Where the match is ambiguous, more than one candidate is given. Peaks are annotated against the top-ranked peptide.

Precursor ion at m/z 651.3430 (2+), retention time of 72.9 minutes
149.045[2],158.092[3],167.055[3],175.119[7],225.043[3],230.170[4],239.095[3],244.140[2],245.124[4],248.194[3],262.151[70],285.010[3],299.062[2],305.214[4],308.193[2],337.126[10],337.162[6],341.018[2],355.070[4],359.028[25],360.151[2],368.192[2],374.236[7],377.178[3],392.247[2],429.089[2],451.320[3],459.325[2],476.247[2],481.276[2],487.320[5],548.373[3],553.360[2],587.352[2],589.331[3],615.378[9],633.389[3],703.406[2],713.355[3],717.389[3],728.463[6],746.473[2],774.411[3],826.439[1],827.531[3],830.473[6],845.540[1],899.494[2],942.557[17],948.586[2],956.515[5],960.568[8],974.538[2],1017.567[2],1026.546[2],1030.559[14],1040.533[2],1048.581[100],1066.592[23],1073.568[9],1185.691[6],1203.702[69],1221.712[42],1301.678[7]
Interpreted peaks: {"158.092": "y1-NH3", "175.119": "y1", "244.140": "y2-H2O", "245.124": "y2-NH3", "262.151": "y2", "305.214": "intact tag", "360.151": "y3-NH3", "377.178": "y3", "476.247": "y4", "487.320": "b2-H3PO4", "589.331": "y5", "615.378": "b3-H3PO4", "713.355": "b3", "717.389": "y6", "728.463": "b4-H3PO4", "826.439": "b4", "827.531": "b5-H3PO4", "830.473": "y7", "942.557": "b6-H3PO4", "1040.533": "b6", "1301.678": "precursor"}
Proposed sequence: [TMTpro]-S[Phospho]LQLVDSR 99%
Modified residues: a TMTpro tag on the N-terminus and phosphorylation on S1
Molecular formula: C46[13C]7H94N13[15N]2O20P
Error: +0.1 ppm
Share of listed intensity explained: 29%
Bond coverage: 7 of 7
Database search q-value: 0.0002

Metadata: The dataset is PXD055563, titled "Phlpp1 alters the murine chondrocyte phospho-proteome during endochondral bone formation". The sample material stems from Mus musculus. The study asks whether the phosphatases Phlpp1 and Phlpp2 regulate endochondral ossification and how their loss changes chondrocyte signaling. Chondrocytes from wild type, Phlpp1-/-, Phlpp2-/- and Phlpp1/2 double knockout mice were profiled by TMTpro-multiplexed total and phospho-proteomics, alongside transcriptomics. The digest was prepared with trypsin. Spectra were acquired on Orbitrap Fusion Lumos.